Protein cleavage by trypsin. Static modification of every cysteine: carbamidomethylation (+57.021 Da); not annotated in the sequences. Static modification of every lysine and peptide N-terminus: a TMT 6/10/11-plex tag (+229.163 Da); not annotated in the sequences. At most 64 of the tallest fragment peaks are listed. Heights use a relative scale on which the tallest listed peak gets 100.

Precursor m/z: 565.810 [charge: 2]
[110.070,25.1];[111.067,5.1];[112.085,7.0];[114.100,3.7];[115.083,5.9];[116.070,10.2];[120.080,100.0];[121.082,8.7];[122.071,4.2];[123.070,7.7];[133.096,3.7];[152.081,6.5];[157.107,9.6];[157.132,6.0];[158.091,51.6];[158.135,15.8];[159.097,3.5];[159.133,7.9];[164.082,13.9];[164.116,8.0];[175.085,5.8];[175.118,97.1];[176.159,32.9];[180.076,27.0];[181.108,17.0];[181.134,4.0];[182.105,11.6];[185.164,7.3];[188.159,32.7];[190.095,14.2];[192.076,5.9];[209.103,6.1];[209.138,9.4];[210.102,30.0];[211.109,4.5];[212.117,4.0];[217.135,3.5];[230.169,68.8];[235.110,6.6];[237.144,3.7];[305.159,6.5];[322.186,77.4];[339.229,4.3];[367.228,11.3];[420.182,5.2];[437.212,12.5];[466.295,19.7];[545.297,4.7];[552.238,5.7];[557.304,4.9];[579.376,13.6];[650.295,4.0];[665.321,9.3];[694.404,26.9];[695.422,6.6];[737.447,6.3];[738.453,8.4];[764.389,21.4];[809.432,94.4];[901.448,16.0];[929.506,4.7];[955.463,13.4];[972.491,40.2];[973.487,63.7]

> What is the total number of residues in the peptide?
Residue count: 7.

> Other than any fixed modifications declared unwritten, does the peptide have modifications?
Modifications to report: none.

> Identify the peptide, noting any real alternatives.
HVLDDFR [99%]

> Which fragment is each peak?
175.118	y1
322.186	y2
437.212	y3
552.238	y4
665.321	y5
764.389	y6
367.228	b1
466.295	b2
579.376	b3
694.404	b4
809.432	b5
157.107	y1-H2O
158.091	y1-NH3
305.159	y2-NH3
420.182	y3-NH3
339.229	a1
110.070	H immonium
112.085	R-NH3 immonium
120.080	F immonium
230.169	whole tag
121.082	F immonium+i

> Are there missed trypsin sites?
The peptide contains none.

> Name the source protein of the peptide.
dolichyl-diphosphooligosaccharide--protein glycotransferase (HaLaN_04691, A0A699YH55, Haematococcus lacustris), residues 236 to 242.